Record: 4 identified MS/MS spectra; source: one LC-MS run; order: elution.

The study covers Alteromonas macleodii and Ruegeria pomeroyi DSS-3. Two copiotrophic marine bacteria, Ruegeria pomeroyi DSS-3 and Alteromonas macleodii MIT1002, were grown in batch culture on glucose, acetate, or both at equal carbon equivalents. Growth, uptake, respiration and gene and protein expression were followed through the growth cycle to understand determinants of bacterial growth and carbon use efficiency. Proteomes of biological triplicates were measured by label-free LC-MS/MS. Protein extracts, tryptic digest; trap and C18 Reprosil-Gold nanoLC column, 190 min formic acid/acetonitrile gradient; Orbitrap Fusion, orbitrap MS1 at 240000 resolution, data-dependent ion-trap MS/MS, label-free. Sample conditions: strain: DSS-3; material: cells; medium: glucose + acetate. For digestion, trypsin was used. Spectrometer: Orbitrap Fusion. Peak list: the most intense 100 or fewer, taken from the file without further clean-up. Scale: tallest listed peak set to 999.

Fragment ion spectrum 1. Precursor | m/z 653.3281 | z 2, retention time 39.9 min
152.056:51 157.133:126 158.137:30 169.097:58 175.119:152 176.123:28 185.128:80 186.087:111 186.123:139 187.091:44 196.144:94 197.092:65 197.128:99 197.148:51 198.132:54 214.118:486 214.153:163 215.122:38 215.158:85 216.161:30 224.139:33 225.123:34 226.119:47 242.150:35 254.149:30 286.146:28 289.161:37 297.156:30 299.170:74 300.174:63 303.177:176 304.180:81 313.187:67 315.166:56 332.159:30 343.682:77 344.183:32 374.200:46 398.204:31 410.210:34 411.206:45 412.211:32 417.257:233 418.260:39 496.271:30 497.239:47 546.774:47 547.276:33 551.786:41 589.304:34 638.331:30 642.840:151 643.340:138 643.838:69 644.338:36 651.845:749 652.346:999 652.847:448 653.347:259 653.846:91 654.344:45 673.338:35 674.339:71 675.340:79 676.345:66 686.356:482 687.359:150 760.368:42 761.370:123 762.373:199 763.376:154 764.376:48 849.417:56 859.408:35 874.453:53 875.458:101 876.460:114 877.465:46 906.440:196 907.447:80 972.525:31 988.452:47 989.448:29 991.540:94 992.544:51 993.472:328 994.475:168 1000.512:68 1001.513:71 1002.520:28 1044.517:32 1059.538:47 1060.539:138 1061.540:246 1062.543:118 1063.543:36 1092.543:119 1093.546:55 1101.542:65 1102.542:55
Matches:
- VNVSGYPGDKGGR	0.99
Precursor error: -4.3 ppm
Matched intensity: 30%
Residues the ladder does not order: V1-N2, G8-D9
Fragment ions:
mz,ion
175.119,y1
176.123,y1 13C
186.123,a2
197.092,b2-17
214.118,b2
215.122,b2 13C
289.161,y3
313.187,b3
343.682,y7^2
344.183,y7^2 13C
398.204,PGDK internal
417.257,y4
418.260,y4 13C
497.239,y10^2
546.774,y11^2
547.276,y11^2 13C
589.304,y6
686.356,y7
687.359,y7 13C
849.417,y8
906.440,y9
907.447,y9 13C
993.472,y10
994.475,y10 13C
1092.543,y11
1093.546,y11 13C

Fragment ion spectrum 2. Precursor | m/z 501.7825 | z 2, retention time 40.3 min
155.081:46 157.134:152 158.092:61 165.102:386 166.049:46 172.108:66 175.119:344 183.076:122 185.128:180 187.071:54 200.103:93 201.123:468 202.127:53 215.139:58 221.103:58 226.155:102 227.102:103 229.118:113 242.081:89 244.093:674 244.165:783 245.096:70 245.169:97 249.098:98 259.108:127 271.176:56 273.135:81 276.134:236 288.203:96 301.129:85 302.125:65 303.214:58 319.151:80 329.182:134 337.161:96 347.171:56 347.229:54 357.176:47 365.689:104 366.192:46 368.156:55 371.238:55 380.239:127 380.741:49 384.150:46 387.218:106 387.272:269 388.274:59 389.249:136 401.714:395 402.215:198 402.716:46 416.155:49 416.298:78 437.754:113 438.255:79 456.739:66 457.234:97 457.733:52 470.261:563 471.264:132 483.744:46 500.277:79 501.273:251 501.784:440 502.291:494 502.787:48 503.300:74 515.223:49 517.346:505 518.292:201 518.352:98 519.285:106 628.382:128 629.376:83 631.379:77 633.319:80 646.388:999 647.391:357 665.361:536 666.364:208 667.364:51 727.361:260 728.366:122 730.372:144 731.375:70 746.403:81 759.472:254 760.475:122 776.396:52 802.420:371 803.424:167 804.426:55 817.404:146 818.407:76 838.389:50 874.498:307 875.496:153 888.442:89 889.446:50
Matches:
- GADIETLRK	0.99
Precursor error: -0.1 ppm
Matched intensity: 30%
Residues the ladder does not order: G1-A2, R8-K9
Fragment ions:
mz,ion
244.093,b3
245.096,b3 13C
303.214,y2
329.182,a4
357.176,b4
371.238,y6-18^2
380.239,y6^2
380.741,y6^2 13C
416.298,y3
437.754,y7^2
438.255,y7^2 13C
501.784,prec^2
517.346,y4
518.352,y4 13C
628.382,y5-18
646.388,y5
647.391,y5 13C
759.472,y6
760.475,y6 13C
874.498,y7
875.496,y7 13C
Another precursor seems to contribute: AQHYDVIR, charge 2, m/z 501.26; its peaks: y1 175.119, b2 200.103, y2 288.203, b3 337.161, y3 387.272, y5 665.361, y6 802.420

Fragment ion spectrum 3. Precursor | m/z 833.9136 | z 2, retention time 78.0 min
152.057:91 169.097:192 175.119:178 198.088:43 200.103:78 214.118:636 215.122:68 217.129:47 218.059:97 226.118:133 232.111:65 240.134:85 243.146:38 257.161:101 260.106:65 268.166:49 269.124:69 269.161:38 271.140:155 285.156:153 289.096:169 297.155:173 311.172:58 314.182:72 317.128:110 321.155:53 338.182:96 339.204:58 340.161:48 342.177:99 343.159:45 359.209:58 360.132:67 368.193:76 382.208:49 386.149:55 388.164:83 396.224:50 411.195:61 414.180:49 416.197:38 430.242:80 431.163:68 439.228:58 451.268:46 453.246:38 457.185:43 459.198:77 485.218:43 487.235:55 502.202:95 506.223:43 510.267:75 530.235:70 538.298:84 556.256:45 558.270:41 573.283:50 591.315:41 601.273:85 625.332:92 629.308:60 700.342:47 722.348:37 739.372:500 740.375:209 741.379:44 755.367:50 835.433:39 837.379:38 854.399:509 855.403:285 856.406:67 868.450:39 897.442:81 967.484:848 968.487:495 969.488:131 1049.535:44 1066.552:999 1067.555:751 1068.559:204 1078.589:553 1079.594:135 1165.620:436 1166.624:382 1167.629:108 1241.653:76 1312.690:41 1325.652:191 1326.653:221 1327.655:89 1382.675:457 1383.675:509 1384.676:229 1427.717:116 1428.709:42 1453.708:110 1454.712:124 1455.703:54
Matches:
- AAAAGC(+57.02)VVIDNSSLYR	0.99
Precursor error: -1.1 ppm
Matched intensity: 74%
Residues the ladder does not order: none
Fragment ions:
mz,ion
175.119,y1
200.103,AAG internal
214.118,b3
215.122,b3 13C
218.059,GC(+57.02) internal
232.111,C(+57.02)V-28 internal
257.161,a4
260.106,C(+57.02)V internal
271.140,AAAG internal
285.156,b4
289.096,AGC(+57.02) internal
314.182,a5
317.128,GC(+57.02)V internal
321.155,y2-17
338.182,y2
342.177,b5
343.159,IDN internal
360.132,AAGC(+57.02) internal
388.164,AGC(+57.02)V internal
416.197,GC(+57.02)VV internal
451.268,y3
538.298,y4
573.283,a7
601.273,b7
625.332,y5
700.342,b8
722.348,y6-17
739.372,y6
740.375,y6 13C
741.379,y6 13C2
837.379,y7-17
854.399,y7
855.403,y7 13C
856.406,y7 13C2
967.484,y8
968.487,y8 13C
969.488,y8 13C2
1066.552,y9
1067.555,y9 13C
1068.559,y9 13C2
1165.620,y10
1166.624,y10 13C
1167.629,y10 13C2
1325.652,y11
1326.653,y11 13C
1327.655,y11 13C2
1382.675,y12
1383.675,y12 13C
1384.676,y12 13C2
1453.708,y13
1454.712,y13 13C

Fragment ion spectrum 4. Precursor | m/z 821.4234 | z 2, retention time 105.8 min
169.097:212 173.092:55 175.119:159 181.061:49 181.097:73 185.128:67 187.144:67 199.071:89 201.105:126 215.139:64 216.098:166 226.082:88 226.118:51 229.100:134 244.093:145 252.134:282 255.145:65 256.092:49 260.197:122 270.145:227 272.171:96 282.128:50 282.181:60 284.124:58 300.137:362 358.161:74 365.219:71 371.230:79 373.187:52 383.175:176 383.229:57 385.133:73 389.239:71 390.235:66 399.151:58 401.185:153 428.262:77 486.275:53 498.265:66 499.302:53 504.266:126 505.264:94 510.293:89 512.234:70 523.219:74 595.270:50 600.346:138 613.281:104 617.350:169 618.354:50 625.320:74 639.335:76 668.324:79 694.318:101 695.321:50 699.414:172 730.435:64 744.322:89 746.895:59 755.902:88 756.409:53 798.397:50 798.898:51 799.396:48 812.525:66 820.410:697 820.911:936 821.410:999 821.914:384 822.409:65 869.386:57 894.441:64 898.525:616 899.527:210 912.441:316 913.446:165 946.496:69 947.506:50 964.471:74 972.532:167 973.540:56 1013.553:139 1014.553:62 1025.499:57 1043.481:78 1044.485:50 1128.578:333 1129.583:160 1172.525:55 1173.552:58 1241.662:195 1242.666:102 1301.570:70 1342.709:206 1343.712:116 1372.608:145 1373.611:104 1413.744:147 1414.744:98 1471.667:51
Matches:
- MPATIDDPAILDEIK	0.99
Precursor error: -0.5 ppm
Matched intensity: 42%
Residues the ladder does not order: P8-A9, I14-K15
Fragment ions:
mz,ion
201.105,a2
229.100,b2
252.134,PAT-18 internal
260.197,y2
270.145,PAT internal
282.128,b3-18
282.181,PAI internal
284.124,DPA internal
300.137,b3
358.161,LDE internal
371.230,y3-18
373.187,a4
383.175,b4-18
383.229,PATI internal
389.239,y3
399.151,DDPA internal
401.185,b4
504.266,y4
510.293,PAILD internal
613.281,PATIDD internal
617.350,y5
618.354,y5 13C
639.335,PAILDE internal
730.435,y6
744.322,b7
746.895,y14-18^2
755.902,y14^2
756.409,y14^2 13C
898.525,y8
899.527,y8 13C
1013.553,y9
1014.553,y9 13C
1025.499,b10
1128.578,y10
1129.583,y10 13C
1241.662,y11
1242.666,y11 13C
1342.709,y12
1343.712,y12 13C
1413.744,y13
1414.744,y13 13C